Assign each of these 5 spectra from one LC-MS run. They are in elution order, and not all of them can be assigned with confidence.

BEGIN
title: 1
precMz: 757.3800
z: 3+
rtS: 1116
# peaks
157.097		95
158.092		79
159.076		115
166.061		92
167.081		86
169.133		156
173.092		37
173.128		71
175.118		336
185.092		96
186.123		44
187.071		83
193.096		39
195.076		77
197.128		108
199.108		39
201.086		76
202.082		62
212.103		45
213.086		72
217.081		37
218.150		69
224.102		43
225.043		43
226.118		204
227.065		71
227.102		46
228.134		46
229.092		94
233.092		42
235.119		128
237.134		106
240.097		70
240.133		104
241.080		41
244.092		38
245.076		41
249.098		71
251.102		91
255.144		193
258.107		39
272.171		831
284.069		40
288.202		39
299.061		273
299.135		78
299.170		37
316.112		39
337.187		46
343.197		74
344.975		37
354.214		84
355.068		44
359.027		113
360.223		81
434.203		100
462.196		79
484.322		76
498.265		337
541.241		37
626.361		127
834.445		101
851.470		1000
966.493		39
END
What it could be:
1. VPSGGYSSINNVQDPQKPEPR at M+1 (85%)
2. another sequence or form (15%)
Neutral mass: 2269.118 Da (M+1 peak)
Residues whose order the peaks leave open: V1-P2, S3-Q13, P15-Q16, P18-E19
Peak annotations:
- y7, 851.47
- y2, 272.17
- y4, 498.27
- y1, 175.12
- int PQ, 226.12
- y2-NH3, 255.14
- a2, 169.13
- y5, 626.36
- b2, 197.13
- y7-NH3, 834.45
- int PS, 185.09
- int PS-CO, 157.10
- int NN, 229.09
- int YS, 251.10
- int PS-H2O, 167.08
- int PQK, 354.21
- y1-NH3, 158.09
- int PSGGY, 462.20
- int PSGG, 299.14
- int DP, 213.09
- int SGG, 202.08
- int IN, 228.13
- int PE, 227.10
- int YS-H2O, 233.09
- int PE-CO, 199.11
- y8, 966.49
- int QD, 244.09

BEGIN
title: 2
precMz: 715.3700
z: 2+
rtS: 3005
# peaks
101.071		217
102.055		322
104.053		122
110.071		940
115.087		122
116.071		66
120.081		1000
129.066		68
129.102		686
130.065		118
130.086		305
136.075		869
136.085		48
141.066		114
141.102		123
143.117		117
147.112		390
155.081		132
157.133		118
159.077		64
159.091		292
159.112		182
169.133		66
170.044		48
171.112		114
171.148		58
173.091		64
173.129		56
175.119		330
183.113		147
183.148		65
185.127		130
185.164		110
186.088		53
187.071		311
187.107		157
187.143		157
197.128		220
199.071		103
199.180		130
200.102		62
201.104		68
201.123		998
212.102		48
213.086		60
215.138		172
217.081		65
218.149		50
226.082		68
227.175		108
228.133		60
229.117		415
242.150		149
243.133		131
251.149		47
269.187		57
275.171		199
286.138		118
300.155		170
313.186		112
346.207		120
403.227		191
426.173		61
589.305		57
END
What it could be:
1. DLGELLQ(deam)AWGAGAK (90%)
2. DLGELLQAWGAGAK at M+1 (10%)
Deamidation and a 13C precursor both add about 1 Da.
Mass error: +0.4 ppm
Neutral mass: 1428.725 Da
Residues whose order the peaks leave open: D1-L2, E4-A8
Peak annotations for the first candidate:
- a2, 201.12
- y1-H2O, 129.10
- b2, 229.12
- y1, 147.11
- Imm-E, 102.06
- y1-NH3, 130.09
- Imm-W, 159.09
- y3, 275.17
- y5, 403.23
- int LGE, 300.16
- y4, 346.21
- b3, 286.14
- int AGA, 200.10
- y6, 589.31
- int GAG, 186.09
- y2, 218.15

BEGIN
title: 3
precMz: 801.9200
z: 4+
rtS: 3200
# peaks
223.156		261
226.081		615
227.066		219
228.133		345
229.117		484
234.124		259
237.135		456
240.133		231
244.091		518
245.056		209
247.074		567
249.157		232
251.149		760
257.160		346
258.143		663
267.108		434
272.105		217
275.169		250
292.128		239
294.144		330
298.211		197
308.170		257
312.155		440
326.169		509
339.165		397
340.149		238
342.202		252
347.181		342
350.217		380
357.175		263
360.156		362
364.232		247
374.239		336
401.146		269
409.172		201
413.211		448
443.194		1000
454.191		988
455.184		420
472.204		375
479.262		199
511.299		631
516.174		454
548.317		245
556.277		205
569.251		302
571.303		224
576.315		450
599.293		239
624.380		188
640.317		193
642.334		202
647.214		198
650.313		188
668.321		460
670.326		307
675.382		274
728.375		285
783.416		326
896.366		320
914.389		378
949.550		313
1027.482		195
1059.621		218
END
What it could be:
1. QDLDPVMDLLALYQGHLANFPDIIHVQK at M+1 (90%)
Neutral mass: 3203.651 Da (M+1 peak)
Residues whose order the peaks leave open: Q1-D2, M7-D8, L10-F20, P21-I23, Q27-K28
Peak annotations:
- int DPVM, 443.19
- b4-H2O, 454.19
- y2-NH3, 258.14
- y4, 511.30
- b2-H2O, 226.08
- b2, 244.09
- int LDP, 326.17
- b6, 668.32
- int PDIIH, 576.32
- int DPV, 312.16
- b4-NH3, 455.18
- b3-H2O, 339.17
- int IHV, 350.22
- b8, 914.39
- b4, 472.20
- int MDL, 360.16
- y2-H2O, 257.16
- y3, 374.24
- b8-H2O, 896.37
- y8, 949.55
- b5, 569.25
- int PDIIHV, 675.38
- b3, 357.18
- int GHL, 308.17
- int DLL, 342.20
- y2, 275.17
- int IIH, 364.23
- b3-NH3, 340.15
- b2-NH3, 227.07
- int PVMDL, 556.28
- int DIIH, 479.26
- int LLA, 298.21
- b9, 1027.48
- y5, 624.38
- b6-H2O, 650.31

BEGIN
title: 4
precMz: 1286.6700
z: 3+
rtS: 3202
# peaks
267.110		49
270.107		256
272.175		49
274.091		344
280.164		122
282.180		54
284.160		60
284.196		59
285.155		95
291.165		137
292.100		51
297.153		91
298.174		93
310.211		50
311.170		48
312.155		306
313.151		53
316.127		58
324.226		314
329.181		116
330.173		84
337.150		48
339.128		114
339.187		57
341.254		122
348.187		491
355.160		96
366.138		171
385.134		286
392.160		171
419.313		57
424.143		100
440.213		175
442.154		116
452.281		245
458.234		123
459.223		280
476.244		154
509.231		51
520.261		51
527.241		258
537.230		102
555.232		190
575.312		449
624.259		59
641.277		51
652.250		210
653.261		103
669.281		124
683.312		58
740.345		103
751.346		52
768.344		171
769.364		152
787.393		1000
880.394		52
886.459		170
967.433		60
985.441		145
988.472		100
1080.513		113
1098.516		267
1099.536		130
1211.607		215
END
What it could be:
1. KPMYYTGGSLIPLLQLPGDDGLNVEWLVPDVQGSGK at M+1 (80%)
2. another sequence or form (20%)
Neutral mass: 3856.988 Da (M+1 peak)
Peak annotations:
- y8, 787.39
- y4, 348.19
- y6, 575.31
- int LIP, 324.23
- int VPD, 312.16
- int PGDD, 385.13
- b10, 1098.52
- int PGD, 270.11
- b11, 1211.61
- int PDVQ, 440.21
- int PMY, 392.16
- y9, 886.46
- y5, 476.24
- b9, 985.44
- y3, 291.17
- y5-H2O, 458.23
- int PGDDG, 442.15
- b10-H2O, 1080.51
- int GLN, 285.16
- y4-H2O, 330.17
- b9-H2O, 967.43
- b5, 683.31
- int EW, 316.13
- b3-H2O, 339.19
- b8-H2O, 880.39
- b4, 520.26
- int LVP, 310.21

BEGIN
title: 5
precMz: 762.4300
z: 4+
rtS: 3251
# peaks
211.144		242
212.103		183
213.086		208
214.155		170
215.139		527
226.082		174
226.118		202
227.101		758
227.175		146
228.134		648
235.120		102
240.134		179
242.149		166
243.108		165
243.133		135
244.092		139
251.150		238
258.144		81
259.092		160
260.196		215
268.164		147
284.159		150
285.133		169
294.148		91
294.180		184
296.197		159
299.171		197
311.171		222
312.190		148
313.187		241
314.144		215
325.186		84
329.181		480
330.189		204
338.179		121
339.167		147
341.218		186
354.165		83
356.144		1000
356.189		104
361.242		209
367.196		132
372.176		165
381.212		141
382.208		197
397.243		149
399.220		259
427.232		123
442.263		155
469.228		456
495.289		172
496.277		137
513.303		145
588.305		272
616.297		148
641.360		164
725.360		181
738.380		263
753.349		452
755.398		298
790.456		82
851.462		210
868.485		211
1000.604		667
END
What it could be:
1. TLNLAQNLLAQLPEELFHPLTSLQTLK at M+1 (90%)
Neutral mass: 3045.691 Da (M+1 peak)
Residues whose order the peaks leave open: T1-L2, L9-H18, P19-L20, T21-Q24, L26-K27
Peak annotations:
- int PEE, 356.14
- y9, 1000.60
- b2, 215.14
- b3, 329.18
- int LPEE, 469.23
- int PEELFH, 753.35
- b7, 755.40
- b7-NH3, 738.38
- int PLTS, 399.22
- int LAQ, 313.19
- b3-H2O, 311.17
- y2, 260.20
- int AQN, 314.14
- b8, 868.49
- b8-NH3, 851.46
- y3, 361.24
- int NLA, 299.17
- int LNL, 341.22
- int PLT-H2O, 294.18
- b5-H2O, 495.29
- int EEL, 372.18
- b6, 641.36
- b4, 442.26
- int PEELF, 616.30
- int PLT, 312.19
- b5, 513.30
- b5-NH3, 496.28
- int QNL, 356.19
- int EEL-H2O, 354.17
- y7, 790.46

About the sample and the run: Sampled organism(s): Homo sapiens. Experimental condition: material: urinary exosomes. The proteins were cleaved with trypsin. The method of fragmentation was HCD.